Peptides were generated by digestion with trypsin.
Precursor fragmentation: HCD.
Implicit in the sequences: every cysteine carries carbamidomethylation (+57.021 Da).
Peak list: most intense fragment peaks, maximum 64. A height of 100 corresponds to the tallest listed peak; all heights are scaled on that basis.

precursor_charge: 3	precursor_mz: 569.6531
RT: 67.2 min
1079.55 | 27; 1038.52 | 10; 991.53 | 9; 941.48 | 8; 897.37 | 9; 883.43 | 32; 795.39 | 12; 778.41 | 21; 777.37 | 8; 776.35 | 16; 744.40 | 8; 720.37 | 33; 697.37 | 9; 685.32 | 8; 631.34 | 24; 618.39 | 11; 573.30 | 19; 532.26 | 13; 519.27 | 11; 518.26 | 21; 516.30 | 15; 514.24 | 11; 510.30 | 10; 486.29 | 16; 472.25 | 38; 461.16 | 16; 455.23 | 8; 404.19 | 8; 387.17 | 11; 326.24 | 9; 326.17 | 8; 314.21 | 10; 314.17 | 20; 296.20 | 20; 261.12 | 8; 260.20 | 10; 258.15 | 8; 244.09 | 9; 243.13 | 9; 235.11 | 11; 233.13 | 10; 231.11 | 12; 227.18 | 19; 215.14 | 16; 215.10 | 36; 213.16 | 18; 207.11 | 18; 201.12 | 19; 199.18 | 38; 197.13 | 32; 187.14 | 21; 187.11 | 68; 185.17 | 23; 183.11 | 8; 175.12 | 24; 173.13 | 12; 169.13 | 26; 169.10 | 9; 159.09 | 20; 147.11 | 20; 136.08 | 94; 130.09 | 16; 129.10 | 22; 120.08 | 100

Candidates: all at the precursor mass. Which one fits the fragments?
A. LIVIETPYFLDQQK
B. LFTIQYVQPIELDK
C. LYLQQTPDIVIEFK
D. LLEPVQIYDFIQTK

A, which is LIVIETPYFLDQQK.

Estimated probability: 0.99
Fragment matches:
120.08,imm(F)
129.10,y1-H2O
130.09,y1-NH3
136.08,imm(Y)
147.11,y1
199.18,a2
227.18,b2
258.15,y2-NH3
326.24,b3
518.26,y4
631.34,y5
778.41,y6
941.48,y7
1038.52,y8